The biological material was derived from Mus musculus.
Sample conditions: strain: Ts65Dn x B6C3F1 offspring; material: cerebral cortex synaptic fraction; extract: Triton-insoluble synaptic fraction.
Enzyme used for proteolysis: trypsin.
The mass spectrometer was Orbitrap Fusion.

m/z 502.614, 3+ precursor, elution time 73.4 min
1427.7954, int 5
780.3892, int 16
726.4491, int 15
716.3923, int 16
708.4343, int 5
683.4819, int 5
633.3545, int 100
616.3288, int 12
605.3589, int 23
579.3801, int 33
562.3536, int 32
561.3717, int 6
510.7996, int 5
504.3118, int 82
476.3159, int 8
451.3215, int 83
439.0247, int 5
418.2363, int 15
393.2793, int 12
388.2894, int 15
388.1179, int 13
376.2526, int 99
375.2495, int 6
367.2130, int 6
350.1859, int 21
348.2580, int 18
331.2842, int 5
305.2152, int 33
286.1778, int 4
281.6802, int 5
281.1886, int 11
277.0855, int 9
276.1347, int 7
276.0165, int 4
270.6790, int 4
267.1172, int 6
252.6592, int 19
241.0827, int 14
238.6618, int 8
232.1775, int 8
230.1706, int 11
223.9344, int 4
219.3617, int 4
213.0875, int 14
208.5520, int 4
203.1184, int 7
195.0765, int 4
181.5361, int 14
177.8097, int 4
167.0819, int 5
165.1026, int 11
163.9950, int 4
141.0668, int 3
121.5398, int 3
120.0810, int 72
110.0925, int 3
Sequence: (tmtpro)-AQEM(ox)FQK(tmtpro) (prob. 0.99)
Elemental formula: C54[13C]14H110N12[15N]4O19S
Theoretical neutral mass: 1504.8205 Da
Matched intensity: 70%
Bonds covered: 6 of 6
Peak annotations: imm. F = 120.0810 | int FQ = 276.1347 | int EM(ox) = 277.0855 | y2-NH3++ = 281.6802 | cleaved tag = 305.2152 | a1 = 348.2580 | b1 = 376.2526 | y1 = 451.3215 | a2 = 476.3159 | b2 = 504.3118 | y2-H2O = 561.3717 | y2-NH3 = 562.3536 | y2 = 579.3801 | a3 = 605.3589 | b3-NH3 = 616.3288 | b3 = 633.3545 | y3-H2O = 708.4343 | b4-CH4SO = 716.3923 | y3 = 726.4491 | b4 = 780.3892